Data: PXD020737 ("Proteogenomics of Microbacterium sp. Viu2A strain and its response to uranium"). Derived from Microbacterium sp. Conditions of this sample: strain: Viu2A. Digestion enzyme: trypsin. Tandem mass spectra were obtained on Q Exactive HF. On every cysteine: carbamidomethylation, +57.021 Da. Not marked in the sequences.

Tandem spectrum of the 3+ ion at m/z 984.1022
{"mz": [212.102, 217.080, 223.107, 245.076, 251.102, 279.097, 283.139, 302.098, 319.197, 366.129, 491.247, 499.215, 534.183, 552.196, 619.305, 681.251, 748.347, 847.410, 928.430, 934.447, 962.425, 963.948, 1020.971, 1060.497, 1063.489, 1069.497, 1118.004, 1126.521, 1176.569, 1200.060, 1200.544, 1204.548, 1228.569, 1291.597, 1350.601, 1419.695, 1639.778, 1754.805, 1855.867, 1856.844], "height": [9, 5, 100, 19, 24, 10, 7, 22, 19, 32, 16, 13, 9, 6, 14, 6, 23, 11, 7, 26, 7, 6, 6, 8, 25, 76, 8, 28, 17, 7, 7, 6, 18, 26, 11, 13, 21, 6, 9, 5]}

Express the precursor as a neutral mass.
Applying (m/z − 1.00728) × 3 yields 2949.285 Da.

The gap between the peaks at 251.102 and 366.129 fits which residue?
Peak-to-peak difference 115.027; matches aspartate (D), residue mass 115.027.

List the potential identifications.
SYDEGFNPNATDGYKDIESVEQGDTAK (0.99)

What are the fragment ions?
y3 = 319.197, y5 = 491.247, y6 = 619.305, y7 = 748.347, y8 = 847.410, y9 = 934.447, y10 = 1063.489, y11 = 1176.569, y12 = 1291.597, y13 = 1419.695, y15 = 1639.778, y16 = 1754.805, y17 = 1855.867, y17^2 = 928.430, y18^2 = 963.948, y19^2 = 1020.971, y20^2 = 1069.497, y21^2 = 1126.521, y22^2 = 1200.060, y23^2 = 1228.569, y25^2 = 1350.601, b2 = 251.102, b3 = 366.129, b5 = 552.196, y20-H2O^2 = 1060.497, y21-NH3^2 = 1118.004, b5-H2O = 534.183, b6-H2O = 681.251, a2 = 223.107, int(NP) = 212.102, int(TD) = 217.080, int(DE) = 245.076, int(YD) = 279.097, int(PNA) = 283.139, int(DEG) = 302.098, int(PNATD) = 499.215